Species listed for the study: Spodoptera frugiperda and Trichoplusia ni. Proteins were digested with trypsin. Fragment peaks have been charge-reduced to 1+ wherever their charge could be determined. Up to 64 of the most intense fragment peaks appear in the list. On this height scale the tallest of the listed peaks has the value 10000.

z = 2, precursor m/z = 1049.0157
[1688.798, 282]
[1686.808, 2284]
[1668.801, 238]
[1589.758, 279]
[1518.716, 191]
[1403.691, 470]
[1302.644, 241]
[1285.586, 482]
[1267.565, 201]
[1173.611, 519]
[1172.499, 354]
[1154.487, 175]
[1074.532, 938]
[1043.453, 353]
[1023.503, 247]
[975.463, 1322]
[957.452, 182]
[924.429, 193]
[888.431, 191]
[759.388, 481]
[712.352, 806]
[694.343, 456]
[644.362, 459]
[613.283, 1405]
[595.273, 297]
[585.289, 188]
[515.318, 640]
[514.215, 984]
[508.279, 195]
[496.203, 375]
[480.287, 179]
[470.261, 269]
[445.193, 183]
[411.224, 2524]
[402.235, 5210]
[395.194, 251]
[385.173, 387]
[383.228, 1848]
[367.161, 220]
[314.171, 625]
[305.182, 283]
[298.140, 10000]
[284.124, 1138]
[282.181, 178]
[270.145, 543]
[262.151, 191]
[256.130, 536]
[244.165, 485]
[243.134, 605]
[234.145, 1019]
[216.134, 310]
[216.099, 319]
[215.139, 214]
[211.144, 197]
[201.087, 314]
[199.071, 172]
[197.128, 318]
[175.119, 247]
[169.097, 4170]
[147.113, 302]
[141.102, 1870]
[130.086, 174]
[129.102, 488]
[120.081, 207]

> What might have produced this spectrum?
PAELPADTEVVSEDELPASK [almost certain, 99%]

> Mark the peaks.
y1-18: 129.10
y1-17: 130.09
a2: 141.10
y1: 147.11
b2: 169.10
int AE: 201.09
int LP: 211.14
int EL-28: 215.14
y2-18: 216.13
y2: 234.15
int EL: 243.13
int PAS: 256.13
a3: 270.15
int LPA: 282.18
int PAD: 284.12
b3: 298.14
y3: 305.18
int AEL: 314.17
a4: 383.23
int PADT: 385.17
y4: 402.24
b4: 411.22
int DTEV: 445.19
a5: 480.29
b5: 508.28
int PADTE: 514.22
y5: 515.32
int PADTEV: 613.28
y6: 644.36
b7: 694.34
y7: 759.39
y8: 888.43
b9: 924.43
y9-18: 957.45
y9: 975.46
b10: 1023.50
y10: 1074.53
y11: 1173.61
y12: 1302.64
y13: 1403.69
y14: 1518.72
y15: 1589.76
y16-18: 1668.80
y16: 1686.81

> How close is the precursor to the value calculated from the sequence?
By calculation the m/z is 1049.0153, which means an error of +0.4 ppm.

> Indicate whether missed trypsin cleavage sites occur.
It has none.

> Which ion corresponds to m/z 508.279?
Peak at m/z 508.279, assigned b5: the first 5 residues (PAELP), charge 1+.

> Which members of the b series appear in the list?
b2, b3, b4, b5, b7, b9 and b10.